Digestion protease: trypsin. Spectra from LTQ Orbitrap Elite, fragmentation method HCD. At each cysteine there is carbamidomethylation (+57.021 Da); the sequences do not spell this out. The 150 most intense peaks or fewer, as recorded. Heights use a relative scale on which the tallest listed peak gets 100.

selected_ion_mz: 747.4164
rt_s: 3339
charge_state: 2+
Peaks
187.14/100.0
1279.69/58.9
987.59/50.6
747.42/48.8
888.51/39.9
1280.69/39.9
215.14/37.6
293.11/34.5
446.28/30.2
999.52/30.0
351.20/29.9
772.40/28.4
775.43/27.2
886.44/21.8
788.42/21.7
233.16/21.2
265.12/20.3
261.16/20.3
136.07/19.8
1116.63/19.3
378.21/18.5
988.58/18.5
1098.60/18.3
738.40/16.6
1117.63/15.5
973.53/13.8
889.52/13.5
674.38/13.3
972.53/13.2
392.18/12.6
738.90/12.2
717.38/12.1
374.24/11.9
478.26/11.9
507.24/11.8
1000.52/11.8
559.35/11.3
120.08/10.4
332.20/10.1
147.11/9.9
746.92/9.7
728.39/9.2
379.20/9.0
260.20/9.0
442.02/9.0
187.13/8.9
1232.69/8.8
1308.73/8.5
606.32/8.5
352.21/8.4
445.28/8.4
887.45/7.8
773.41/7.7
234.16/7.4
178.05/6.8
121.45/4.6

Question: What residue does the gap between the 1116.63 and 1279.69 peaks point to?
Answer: Here the gap is 163.06, a match for tyrosine (Y) with its residue mass of 163.06.

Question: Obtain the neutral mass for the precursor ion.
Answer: 1492.818 Da, found by subtracting 1.00728 from the m/z and multiplying the difference by 2.

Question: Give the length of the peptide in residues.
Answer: It contains 12 residues.

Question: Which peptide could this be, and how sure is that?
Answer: TIYEVLTDIWLK
Conf.: 99%
Also possible: none close

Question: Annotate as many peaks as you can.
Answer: 136.07 (Imm-Y) | 147.11 (y1) | 187.14 (a2) | 215.14 (b2) | 260.20 (y2) | 265.12 (int(YE-CO)) | 293.11 (int(YE)) | 378.21 (b3) | 446.28 (y3) | 507.24 (b4) | 559.35 (y4) | 606.32 (b5) | 674.38 (y5) | 738.40 (p-H2O++) | 738.90 (p-H2O++ M+1) | 775.43 (y6) | 888.51 (y7) | 889.52 (y7 M+1) | 987.59 (y8) | 1098.60 (y9-H2O) | 1116.63 (y9) | 1117.63 (y9 M+1) | 1279.69 (y10) | 1280.69 (y10 M+1)